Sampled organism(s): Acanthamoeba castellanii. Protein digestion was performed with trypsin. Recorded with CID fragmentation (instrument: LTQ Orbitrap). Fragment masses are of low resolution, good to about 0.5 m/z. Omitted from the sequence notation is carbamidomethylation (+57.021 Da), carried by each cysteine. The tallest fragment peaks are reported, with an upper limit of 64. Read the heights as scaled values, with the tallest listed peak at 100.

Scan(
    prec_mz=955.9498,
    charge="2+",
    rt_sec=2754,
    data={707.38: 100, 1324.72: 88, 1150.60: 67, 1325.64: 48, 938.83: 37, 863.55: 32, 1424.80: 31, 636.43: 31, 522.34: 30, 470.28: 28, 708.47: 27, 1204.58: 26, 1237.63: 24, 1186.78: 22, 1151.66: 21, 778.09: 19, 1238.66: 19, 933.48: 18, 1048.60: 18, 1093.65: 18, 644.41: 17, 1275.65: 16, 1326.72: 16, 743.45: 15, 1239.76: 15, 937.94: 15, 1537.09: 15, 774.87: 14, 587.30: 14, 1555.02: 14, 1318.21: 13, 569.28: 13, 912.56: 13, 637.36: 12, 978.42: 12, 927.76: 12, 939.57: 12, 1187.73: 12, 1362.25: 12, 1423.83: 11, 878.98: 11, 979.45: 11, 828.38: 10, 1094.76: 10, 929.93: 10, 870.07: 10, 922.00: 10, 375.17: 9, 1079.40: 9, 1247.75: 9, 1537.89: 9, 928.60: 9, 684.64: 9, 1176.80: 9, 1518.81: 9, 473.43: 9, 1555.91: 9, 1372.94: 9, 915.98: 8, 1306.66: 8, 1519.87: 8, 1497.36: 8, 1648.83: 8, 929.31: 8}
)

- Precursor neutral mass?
  Neutral mass: 1909.885 Da; formula: (m/z − 1.00728) × 2.

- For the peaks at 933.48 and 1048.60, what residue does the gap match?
  Measured gap 115.12 versus residue mass 115.03: a match to aspartate (D).

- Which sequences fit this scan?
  {"GVSIMVSSGDDGVANFEAR": "confident"}

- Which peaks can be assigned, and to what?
  y3 375.17, b5-H2O 470.28, y4 522.34, b6 587.30, y5 636.43, y5 M+1 637.36, y6 707.38, y6 M+1 708.47, b8-H2O 743.45, y15++ 778.09, y8 863.55, y18++ 927.76, b10 933.48, y9 978.42, b11 1048.60, y10 1093.65, y10 M+1 1094.76, y11 1150.60, y11 M+1 1151.66, b13 1204.58, y12 1237.63, y12 M+1 1238.66, b14 1275.65, y13-H2O 1306.66, y13 1324.72, y13 M+1 1325.64, y14 1423.83, b16-H2O 1518.81, b16-H2O M+1 1519.87, b17-NH3 1648.83

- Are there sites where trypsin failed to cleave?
  Zero.

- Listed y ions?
  y3, y4, y5, y6, y8, y9, y10, y11, y12, y13, y14, y15 and y18.

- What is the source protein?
  Prokumamolisin, activation domain containing protein (ACA1_077970, L8GR12), residues 344 to 362.